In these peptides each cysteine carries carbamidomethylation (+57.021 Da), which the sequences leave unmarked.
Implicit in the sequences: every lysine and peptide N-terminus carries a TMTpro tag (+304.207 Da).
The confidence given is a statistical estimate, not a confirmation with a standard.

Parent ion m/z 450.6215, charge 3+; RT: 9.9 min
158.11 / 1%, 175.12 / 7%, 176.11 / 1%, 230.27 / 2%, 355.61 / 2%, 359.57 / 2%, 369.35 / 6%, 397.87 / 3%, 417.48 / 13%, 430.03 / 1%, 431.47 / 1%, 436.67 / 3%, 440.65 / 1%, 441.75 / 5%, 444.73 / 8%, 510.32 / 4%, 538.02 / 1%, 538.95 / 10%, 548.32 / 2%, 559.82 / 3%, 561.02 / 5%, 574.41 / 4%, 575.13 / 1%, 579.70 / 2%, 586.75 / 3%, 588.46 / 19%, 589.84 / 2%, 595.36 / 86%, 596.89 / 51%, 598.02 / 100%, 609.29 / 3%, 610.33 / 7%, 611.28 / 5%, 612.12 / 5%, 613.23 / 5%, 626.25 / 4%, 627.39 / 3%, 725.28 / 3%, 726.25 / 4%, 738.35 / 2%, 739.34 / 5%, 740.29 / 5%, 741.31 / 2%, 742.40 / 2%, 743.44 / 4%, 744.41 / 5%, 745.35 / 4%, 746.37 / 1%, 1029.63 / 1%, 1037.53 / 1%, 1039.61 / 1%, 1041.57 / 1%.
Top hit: KGPQGVR
Match confidence: high
Modified residues: only the fixed ones | Chemical formula: C47[13C]14H106N14[15N]4O15 | Protein match: Keratin, type I cytoskeletal 18 (Krt18, P05784) | Protein positions: 111-117
Peak identities: b6^2 = 588.46; b5^2 = 538.95; precursor-H2O^3 = 444.73; y1 = 175.12; b1^2 = 369.35; y6 = 613.23; b4^2 = 510.32; b2^2 = 397.87; y4^2 = 230.27

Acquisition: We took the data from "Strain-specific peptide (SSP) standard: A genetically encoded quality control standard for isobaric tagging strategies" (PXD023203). In terms of species, the sample is from Mus musculus. Sample conditions: material: liver; mixed channels: liver from 8 mouse strains (129S1/SvImJ, A/J, C57BL/6J, CAST/EiJ, NOD/ShiLtJ, NZO/HlLtJ, PWK/PhJ, WSB/EiJ). The enzyme used for digestion was trypsin. Spectra were recorded on Orbitrap Eclipse using CID fragmentation. MS2 resolution: low (0.5 m/z tolerance).